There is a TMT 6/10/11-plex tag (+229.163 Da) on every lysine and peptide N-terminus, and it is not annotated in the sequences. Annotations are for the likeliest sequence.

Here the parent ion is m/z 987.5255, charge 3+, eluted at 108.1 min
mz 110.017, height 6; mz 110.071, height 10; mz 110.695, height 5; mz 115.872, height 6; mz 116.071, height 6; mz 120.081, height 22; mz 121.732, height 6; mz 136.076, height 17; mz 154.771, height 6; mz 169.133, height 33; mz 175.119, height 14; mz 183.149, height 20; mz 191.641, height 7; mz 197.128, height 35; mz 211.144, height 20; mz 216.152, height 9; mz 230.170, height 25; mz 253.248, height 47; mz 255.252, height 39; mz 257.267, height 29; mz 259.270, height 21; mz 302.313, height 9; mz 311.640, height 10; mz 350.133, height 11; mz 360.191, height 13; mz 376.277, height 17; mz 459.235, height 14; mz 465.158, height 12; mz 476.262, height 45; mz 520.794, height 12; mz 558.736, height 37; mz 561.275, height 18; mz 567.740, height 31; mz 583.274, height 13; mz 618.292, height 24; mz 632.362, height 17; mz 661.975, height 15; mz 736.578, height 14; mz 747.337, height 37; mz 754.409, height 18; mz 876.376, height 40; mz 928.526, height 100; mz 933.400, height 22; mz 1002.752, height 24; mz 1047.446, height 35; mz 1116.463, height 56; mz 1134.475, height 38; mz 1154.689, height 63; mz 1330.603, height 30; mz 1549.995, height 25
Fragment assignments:
m/z 175.119: y1
m/z 476.262: y4
m/z 928.526: y8
m/z 1154.689: y10
m/z 561.275: b3
m/z 618.292: b4
m/z 747.337: b5
m/z 876.376: b6
m/z 933.400: b7
m/z 1047.446: b8
m/z 1134.475: b9
m/z 1330.603: b11
m/z 459.235: y4-NH3
m/z 1116.463: b9-H2O
m/z 169.133: int. PV-CO
m/z 183.149: int. LP-CO
m/z 197.128: int. PV
m/z 211.144: int. LP
m/z 120.081: F immonium
m/z 136.076: Y immonium
m/z 230.170: intact tag
Proposed peptides: {"DSEGEEGNSPVIYTVLLPLLEGPFR": 0.99}
Share of listed intensity explained: 60%; Bonds covered: 12 of 24; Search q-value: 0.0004; Residues the ladder does not order: D1-E3, P10-V11, I12-V15, P18-E21, G22-F24

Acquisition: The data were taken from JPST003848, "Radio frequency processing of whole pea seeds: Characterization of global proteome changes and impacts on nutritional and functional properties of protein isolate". organism=Lathyrus oleraceus subsp. oleraceus. The sample: material: seed protein isolate. Proteins were subjected to digestion with trypsin. Recorded on Q Exactive.